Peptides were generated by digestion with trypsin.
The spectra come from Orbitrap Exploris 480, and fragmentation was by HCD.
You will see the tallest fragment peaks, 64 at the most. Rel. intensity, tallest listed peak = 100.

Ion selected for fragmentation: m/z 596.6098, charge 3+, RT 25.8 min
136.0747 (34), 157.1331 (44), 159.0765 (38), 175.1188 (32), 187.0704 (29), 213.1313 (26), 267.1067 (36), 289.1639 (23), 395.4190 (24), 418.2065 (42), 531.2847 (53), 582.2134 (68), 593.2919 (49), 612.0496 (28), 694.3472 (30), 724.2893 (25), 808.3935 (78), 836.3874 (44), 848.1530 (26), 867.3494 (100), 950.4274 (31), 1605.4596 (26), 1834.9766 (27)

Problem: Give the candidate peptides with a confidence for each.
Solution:
  HEEADLDGLNYLENR	0.99

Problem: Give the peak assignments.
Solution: 136.0747 (immonium Y) | 159.0765 (internal-AD-CO) | 175.1188 (y1) | 187.0704 (internal-AD) | 267.1067 (b2) | 289.1639 (y2) | 418.2065 (y3) | 531.2847 (y4) | 582.2134 (b5) | 694.3472 (y5) | 808.3935 (y6) | 867.3494 (b8)

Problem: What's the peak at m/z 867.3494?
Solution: At m/z 867.3494 the ion is b8, which denotes the first 8 residues (HEEADLDG), charge 1+.

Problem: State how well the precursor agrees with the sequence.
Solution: The calculated m/z equals 596.6113; accordingly, the error equals -2.6 ppm.

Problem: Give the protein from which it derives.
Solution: Glucose-6-phosphate isomerase (pgi, A0A4V1GLI7), residues 337 to 351.

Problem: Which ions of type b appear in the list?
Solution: b2, b5 and b8.